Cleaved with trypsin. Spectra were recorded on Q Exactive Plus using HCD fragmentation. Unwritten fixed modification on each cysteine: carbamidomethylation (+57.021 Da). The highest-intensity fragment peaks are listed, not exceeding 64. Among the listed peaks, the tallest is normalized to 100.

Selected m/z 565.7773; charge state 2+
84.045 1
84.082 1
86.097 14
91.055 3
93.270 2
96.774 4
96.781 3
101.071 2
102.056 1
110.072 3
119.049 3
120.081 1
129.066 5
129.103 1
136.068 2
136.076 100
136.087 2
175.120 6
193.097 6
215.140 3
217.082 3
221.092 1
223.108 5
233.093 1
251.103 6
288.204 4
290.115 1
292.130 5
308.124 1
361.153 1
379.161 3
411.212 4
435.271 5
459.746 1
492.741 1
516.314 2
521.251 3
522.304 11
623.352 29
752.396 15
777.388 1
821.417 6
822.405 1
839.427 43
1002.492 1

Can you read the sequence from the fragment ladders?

For precursor m/z 565.7773 and charge 2+: neutral mass 1129.540 Da.

y series from the C-terminal end, starting value H2O + H+ (19.018):
y1 175.120: +156.102 = R
y2 288.204: +113.084 = L/I
y3 435.271: +147.067 = F
y4 522.304: +87.033 = S
y5 623.352: +101.048 = T
y6 752.396: +129.044 = E
y7 839.427: +87.031 = S
y8 1002.492: +163.065 = Y
From: last y ion; to: whole peptide (MH+); difference: 128.06 = possibly Q, or A + G

b series (read from the N-terminus; start 1.007, a proton):
b ion 129.066: +128.059 = possibly Q, or A + G
b ion 292.130: +163.064 = Y
b ion 379.161: +87.031 = S

Sequence with mass gaps: {128.059}YSETSFLR. Any L could be I.

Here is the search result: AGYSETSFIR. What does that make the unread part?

Gap 128.059 -> AG (128.059)
Whole peptide: calculated 1129.540 Da, measured 1129.540.

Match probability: 99%
Matched peaks: 175.120: y1 | 288.204: y2 | 435.271: y3 | 522.304: y4 | 623.352: y5 | 752.396: y6 | 839.427: y7 | 1002.492: y8 | 129.066: b2 | 292.130: b3 | 379.161: b4 | 821.417: y7-H2O | 822.405: y7-NH3 | 411.212: y7-H2O(2+) | 492.741: y8-H2O(2+) | 521.251: y9-H2O(2+) | 361.153: b4-H2O | 101.071: a2 | 193.097: int GY-CO | 217.082: int SE | 221.092: int GY | 223.108: int YS-CO | 233.093: int YS-H2O | 251.103: int YS | 290.115: int GYS-H2O | 308.124: int GYS | 84.045: immonium E-H2O | 86.097: immonium L/I | 102.056: immonium E | 120.081: immonium F | 136.076: immonium Y